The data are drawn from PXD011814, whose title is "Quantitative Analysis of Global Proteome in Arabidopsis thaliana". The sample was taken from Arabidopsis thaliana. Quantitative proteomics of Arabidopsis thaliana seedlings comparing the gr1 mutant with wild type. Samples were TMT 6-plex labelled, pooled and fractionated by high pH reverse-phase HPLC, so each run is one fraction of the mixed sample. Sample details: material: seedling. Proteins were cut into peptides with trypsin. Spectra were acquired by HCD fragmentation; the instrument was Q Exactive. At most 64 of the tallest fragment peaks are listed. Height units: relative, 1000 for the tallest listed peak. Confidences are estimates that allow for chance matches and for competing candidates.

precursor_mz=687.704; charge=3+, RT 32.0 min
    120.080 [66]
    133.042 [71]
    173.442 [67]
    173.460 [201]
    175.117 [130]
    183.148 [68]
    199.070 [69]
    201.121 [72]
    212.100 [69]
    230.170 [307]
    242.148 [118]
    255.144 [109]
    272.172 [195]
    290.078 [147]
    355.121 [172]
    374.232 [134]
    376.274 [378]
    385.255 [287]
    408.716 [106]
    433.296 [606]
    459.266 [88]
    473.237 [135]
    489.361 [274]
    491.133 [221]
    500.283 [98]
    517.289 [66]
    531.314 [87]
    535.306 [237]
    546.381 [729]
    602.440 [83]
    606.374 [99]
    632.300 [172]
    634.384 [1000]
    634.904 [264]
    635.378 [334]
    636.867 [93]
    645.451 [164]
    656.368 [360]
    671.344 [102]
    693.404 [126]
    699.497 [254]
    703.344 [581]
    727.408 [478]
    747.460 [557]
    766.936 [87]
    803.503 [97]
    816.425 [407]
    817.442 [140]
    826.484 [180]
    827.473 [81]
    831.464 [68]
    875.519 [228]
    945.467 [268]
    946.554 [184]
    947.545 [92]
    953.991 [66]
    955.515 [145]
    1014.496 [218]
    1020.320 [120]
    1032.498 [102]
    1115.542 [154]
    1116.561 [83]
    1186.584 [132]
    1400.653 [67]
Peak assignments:
* 175.117 = y1 +R
* 272.172 = y2 +P
* 385.255 = y3 +I
* 500.283 = y4 +D
* 656.368 = y6 +GV
* 727.408 = y7 +A
* 826.484 = y8 +V
* 955.515 = y9 +E
* 1115.542 = y10 +C[+57.0215]
* 1186.584 = y11 +A
* 535.306 = b3 +[+229.1629]-GFT
* 634.384 = b4 +V
* 747.460 = b5 +L
* 875.519 = b6 +Q
* 946.554 = b7 +A
* 255.144 = y2-17
* 517.289 = b3-18
* 120.080 = immonium F
* 133.042 = immonium C(cam)
* 230.170 = tag ion
Candidate: [+229.1629]-GFTVLQAC[+57.0215]EVAGVDIPR (prob. 0.99)
Modifications: a TMT 6/10/11-plex tag on the N-terminus and carbamidomethylation on C8
Elemental formula: C88[13C]4H150N23[15N]O27S
Theoretical neutral mass: 2060.0928 Da
Intensity explained: 39%
Order not shown by the fragments: G1-T3, G12-V13